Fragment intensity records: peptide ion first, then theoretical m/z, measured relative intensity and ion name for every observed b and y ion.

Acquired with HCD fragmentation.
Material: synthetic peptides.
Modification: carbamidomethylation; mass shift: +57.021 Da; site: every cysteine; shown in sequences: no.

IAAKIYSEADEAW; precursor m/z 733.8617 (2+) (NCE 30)
{185.128, 36} [b2]
{205.097, 100} [y1]
{256.166, 6} [b3]
{276.134, 60} [y2]
{384.261, 14} [b4]
{438.745, 5} [b8²⁺]
{474.263, 6} [b9²⁺]
{497.345, 25} [b5]
{520.204, 2} [y4]
{531.777, 29} [b10²⁺]
{596.298, 12} [b11²⁺]
{631.817, 2} [b12²⁺]
{660.408, 27} [b6]
{747.440, 7} [b7]
{876.483, 17} [b8]
{947.520, 15} [b9]
{1062.547, 33} [b10]
{1191.589, 19} [b11]
{1211.558, 2} [y10]
{1262.626, 20} [b12]
{1282.595, 4} [y11]
{1353.632, 3} [y12]

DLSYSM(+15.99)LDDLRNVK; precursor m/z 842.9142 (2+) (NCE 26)
{147.113, 23} [y1]
{229.118, 31} [b2]
{316.150, 31} [b3]
{360.224, 8} [y3]
{516.325, 15} [y4]
{603.811, 31} [y10²⁺]
{629.409, 38} [y5]
{685.343, 46} [y11²⁺]
{713.281, 8} [b6]
{720.327, 15} [b12²⁺]
{728.859, 100} [y12²⁺]
{744.436, 38} [y6]
{769.861, 15} [b13²⁺]
{785.401, 54} [y13²⁺]
{859.463, 31} [y7]
{972.547, 23} [y8]
{1119.583, 15} [y9]
{1206.615, 31} [y10]
{1456.710, 8} [y12]
{1538.716, 8} [b13]

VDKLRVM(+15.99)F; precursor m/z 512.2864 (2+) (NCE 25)
{166.086, 11} [y1]
{215.103, 17} [b2]
{313.122, 10} [y2]
{343.198, 6} [b3]
{356.229, 1} [b6²⁺]
{405.239, 100} [y6²⁺]
{412.190, 6} [y3]
{429.747, 49} [b7²⁺]
{456.282, 9} [b4]
{462.752, 84} [y7²⁺]
{568.291, 28} [y4]
{612.383, 10} [b5]
{681.375, 56} [y5]
{711.451, 10} [b6]
{809.470, 34} [y6]
{858.487, 3} [b7]
{924.497, 20} [y7]

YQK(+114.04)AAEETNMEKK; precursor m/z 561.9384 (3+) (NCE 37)
{147.113, 47} [y1]
{275.208, 84} [y2]
{292.129, 55} [b2]
{303.156, 8} [b4²⁺]
{375.694, 17} [y6²⁺]
{404.250, 45} [y3]
{534.267, 36} [b3]
{535.291, 61} [y4]
{605.304, 21} [b4]
{649.334, 68} [y5]
{676.341, 32} [b5]
{750.381, 100} [y6]
{805.384, 27} [b6]
{879.424, 63} [y7]
{934.427, 11} [b7]
{1008.467, 21} [y8]
{1079.504, 41} [y9]
{1150.541, 24} [y10]

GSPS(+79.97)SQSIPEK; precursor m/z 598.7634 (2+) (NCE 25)
{145.061, 1} [b2]
{147.113, 2} [y1]
{373.208, 32} [y3]
{486.292, 2} [y4]
{526.737, 100} [y9²⁺]
{570.253, 1} [y10²⁺]
{573.324, 3} [y5]
{701.383, 1} [y6]
{824.319, 6} [b8]
{955.413, 1} [y8]
{1052.466, 2} [y9]

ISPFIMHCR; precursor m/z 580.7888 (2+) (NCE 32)
{175.119, 19} [y1]
{201.123, 10} [b2]
{298.176, 36} [b3]
{335.150, 9} [y2]
{358.670, 6} [y5²⁺]
{432.204, 17} [y6²⁺]
{445.245, 5} [b4]
{472.209, 25} [y3]
{480.731, 100} [y7²⁺]
{524.247, 33} [y8²⁺]
{603.249, 59} [y4]
{716.333, 59} [y5]
{960.454, 38} [y7]
{1047.486, 6} [y8]

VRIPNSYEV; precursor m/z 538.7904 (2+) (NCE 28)
{118.086, 29} [y1]
{247.129, 12} [y2]
{256.177, 11} [b2]
{290.682, 2} [b5²⁺]
{334.198, 11} [b6²⁺]
{369.261, 15} [b3]
{410.192, 2} [y3]
{415.730, 6} [b7²⁺]
{466.314, 2} [b4]
{480.251, 10} [b8²⁺]
{580.357, 21} [b5]
{667.389, 79} [b6]
{708.320, 4} [y6]
{821.404, 3} [y7]
{830.452, 100} [b7]
{959.495, 83} [b8]
{977.505, 3} [y8]